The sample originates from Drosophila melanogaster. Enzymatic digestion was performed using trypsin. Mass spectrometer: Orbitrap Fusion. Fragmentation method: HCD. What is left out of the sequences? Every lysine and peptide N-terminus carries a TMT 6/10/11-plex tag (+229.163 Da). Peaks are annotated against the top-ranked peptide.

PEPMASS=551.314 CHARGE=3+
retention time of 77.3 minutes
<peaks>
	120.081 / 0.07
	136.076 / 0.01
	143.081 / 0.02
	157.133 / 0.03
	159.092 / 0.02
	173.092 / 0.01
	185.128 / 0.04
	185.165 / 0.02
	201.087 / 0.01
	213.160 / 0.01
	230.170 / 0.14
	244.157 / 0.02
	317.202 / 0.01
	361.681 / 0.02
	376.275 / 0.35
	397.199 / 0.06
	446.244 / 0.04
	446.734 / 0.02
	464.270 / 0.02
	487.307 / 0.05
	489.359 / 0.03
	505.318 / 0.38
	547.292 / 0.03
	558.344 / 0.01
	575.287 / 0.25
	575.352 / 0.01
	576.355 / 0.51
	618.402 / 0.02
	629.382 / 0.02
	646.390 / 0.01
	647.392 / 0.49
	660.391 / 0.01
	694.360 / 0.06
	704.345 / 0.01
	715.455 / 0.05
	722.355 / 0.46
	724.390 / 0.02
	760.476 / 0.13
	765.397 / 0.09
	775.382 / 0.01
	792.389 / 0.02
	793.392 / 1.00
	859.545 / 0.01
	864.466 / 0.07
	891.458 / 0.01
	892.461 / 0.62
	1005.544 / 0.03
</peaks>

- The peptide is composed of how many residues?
  Number of residues: 11.

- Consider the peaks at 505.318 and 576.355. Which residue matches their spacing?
  Subtraction gives 71.037, which matches the residue mass of alanine (A) (71.037).

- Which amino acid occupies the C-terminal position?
  Lysine, symbol K.

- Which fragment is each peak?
  120.081: immonium F; 143.081: int(AA); 157.133: int(IA-CO); 173.092: int(AE-CO); 185.128: int(IA); 185.165: int(VI-CO); 201.087: int(AE); 213.160: int(VI); 230.170: intact tag; 244.157: y2-H2O++; 317.202: b1; 376.275: y1; 446.244: b2; 487.307: y2-H2O; 505.318: y2; 547.292: a3; 558.344: y3-H2O; 575.287: b3; 576.355: y3; 629.382: y4-H2O; 647.392: y4; 694.360: a4; 704.345: b4-H2O; 722.355: b4; 760.476: y5; 765.397: a5; 775.382: b5-H2O; 793.392: b5; 859.545: y6; 864.466: a6; 892.461: b6; 1005.544: b7

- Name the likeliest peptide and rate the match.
  SEEFAVIAAEK, near certain, 99%